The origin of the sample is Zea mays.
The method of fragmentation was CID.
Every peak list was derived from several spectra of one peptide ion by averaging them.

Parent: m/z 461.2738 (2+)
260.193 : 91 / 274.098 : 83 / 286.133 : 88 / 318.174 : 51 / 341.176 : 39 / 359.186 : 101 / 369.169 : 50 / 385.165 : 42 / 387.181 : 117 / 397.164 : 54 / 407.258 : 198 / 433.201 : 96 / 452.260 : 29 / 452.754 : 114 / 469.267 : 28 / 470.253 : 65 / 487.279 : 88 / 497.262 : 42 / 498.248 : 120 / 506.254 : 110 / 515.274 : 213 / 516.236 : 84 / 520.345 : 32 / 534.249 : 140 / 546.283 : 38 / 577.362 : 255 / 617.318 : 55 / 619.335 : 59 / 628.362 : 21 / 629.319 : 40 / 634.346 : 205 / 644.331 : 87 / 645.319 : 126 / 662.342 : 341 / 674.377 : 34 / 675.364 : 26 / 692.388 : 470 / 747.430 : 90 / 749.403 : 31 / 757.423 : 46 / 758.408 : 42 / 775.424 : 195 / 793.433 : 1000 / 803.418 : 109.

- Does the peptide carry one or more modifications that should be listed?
  Modifications to report: none.

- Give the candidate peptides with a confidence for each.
  1. KTDGLFLK	very high, 99%

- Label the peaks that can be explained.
  y2 at 260.193, y3 at 407.258, y4 at 520.345, y5 at 577.362, y6 at 692.388, y7 at 793.433, b5 at 515.274, b6 at 662.342, b7 at 775.424, y6-H2O at 674.377, y6-NH3 at 675.364, b4-NH3 at 385.165, b5-H2O at 497.262, b5-NH3 at 498.248, b6-H2O at 644.331, b6-NH3 at 645.319, a5 at 487.279, a6 at 634.346, a7 at 747.430, precursor-H2O^2 at 452.260, precursor-NH3^2 at 452.754, TDG internal at 274.098, DGL internal at 286.133, GLF internal at 318.174, TDGL internal at 387.181, DGLF internal at 433.201

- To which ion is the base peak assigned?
  At m/z 793.433 the ion is y7, which denotes the last 7 residues (TDGLFLK), charge 1+.

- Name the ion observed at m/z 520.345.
  The peak at m/z 520.345 is assigned to y4, which represents the last 4 residues (LFLK), charge 1+.

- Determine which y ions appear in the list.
  y2, y3, y4, y5, y6 and y7.